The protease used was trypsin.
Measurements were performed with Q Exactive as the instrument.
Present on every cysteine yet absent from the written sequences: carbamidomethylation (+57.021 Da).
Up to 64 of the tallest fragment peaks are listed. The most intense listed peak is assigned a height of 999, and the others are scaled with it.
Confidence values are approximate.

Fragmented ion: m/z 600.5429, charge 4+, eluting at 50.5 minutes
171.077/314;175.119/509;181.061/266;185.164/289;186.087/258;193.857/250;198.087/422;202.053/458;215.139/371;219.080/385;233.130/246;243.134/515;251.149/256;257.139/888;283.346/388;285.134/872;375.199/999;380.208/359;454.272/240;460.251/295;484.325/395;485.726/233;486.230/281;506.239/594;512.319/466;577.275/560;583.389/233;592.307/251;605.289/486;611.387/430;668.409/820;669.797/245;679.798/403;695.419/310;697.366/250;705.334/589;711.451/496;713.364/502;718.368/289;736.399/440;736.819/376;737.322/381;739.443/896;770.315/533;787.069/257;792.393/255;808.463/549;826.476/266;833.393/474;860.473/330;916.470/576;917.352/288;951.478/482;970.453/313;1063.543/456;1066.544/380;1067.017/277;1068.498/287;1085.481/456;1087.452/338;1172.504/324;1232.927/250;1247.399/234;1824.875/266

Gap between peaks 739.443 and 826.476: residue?
The gap comes to 87.033. The residue that fits is serine (S), residue mass 87.032.

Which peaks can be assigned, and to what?
* 175.119 = y1 +R
* 375.199 = y3 +AE
* 506.239 = y4 +M
* 577.275 = y5 +A
* 705.334 = y6 +Q
* 833.393 = y7 +Q
* 970.453 = y8 +H
* 485.726 = y8++
* 1085.481 = y9 +D
* 1172.504 = y10 +S
* 679.798 = y11++ +W
* 736.819 = y12++ +N
* 512.319 = b4
* 611.387 = b5 +V
* 668.409 = b6 +G
* 739.443 = b7 +A
* 826.476 = b8 +S
* 808.463 = b8-H2O
* 484.325 = a4
* 583.389 = a5
* 711.451 = a7
* 486.230 = y8++ M+1
* 737.322 = y12++ M+1

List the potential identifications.
LREIVGASTNWSDHQQAMAER 99%

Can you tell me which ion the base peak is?
Peak m/z 375.199 -> y3: the last 3 residues (AER), charge 1+.

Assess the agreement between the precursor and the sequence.
The theoretical value, m/z 600.5435, yields a relative error of -1.0 ppm.

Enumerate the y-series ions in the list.
y1, y3, y4, y5, y6, y7, y8, y9, y10, y11 and y12.